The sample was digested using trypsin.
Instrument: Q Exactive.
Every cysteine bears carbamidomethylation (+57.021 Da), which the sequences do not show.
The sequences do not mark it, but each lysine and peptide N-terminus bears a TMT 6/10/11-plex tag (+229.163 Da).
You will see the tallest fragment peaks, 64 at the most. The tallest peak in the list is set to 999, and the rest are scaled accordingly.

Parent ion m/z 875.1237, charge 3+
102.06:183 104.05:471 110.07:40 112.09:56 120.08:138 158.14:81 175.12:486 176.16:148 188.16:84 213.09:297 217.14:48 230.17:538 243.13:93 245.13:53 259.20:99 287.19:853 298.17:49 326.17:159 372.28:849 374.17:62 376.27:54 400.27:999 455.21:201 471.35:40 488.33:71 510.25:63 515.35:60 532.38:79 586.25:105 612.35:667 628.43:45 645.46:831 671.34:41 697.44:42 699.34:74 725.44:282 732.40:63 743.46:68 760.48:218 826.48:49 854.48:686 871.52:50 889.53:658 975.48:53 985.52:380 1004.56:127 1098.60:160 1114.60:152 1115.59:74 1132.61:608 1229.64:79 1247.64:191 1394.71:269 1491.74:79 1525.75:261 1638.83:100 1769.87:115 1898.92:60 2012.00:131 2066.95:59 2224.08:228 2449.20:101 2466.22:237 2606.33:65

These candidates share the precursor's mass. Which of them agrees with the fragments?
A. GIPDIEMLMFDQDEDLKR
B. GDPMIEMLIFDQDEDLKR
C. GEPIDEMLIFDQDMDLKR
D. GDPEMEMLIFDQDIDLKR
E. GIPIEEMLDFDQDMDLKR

Result: A, GIPDIEMLMFDQDEDLKR. Matched ions (b and y): 24 for A, 13 for B, 6 for C, 6 for D and 8 for E.

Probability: 99%
Peak assignments: 400.27: b2, 287.19: b1, 372.28: a2, 645.46: y3, 854.48: b6, 612.35: b4, 889.53: y5, 1132.61: y7, 230.17: cleaved tag, 175.12: y1, 104.05: immonium M, 985.52: b7, 213.09: int PD, 725.44: b5, 1394.71: y9, 1525.75: y10, 2224.08: y16, 760.48: y4, 455.21: int PDIE, 1247.64: y8, 102.06: immonium E, 1098.60: b8, 326.17: int IPD, 1114.60: y7-H2O, 120.08: immonium F, 2012.00: y14, 1004.56: y6, 1769.87: y12, 586.25: int PDIEM, 1638.83: y11, 259.20: a1, 243.13: int IE, 1491.74: b11, 532.38: y2, 1229.64: b9, 699.34: int PDIEML, 1115.59: y7-NH3, 743.46: y4-NH3, 374.17: int IEM, 1898.92: y13, 515.35: y2-NH3, 112.09: immonium R-NH3, 245.13: int ML, 871.52: y5-H2O, 826.48: a6, 217.14: int ML-CO, 628.43: y3-NH3, 697.44: a5, 471.35: int LK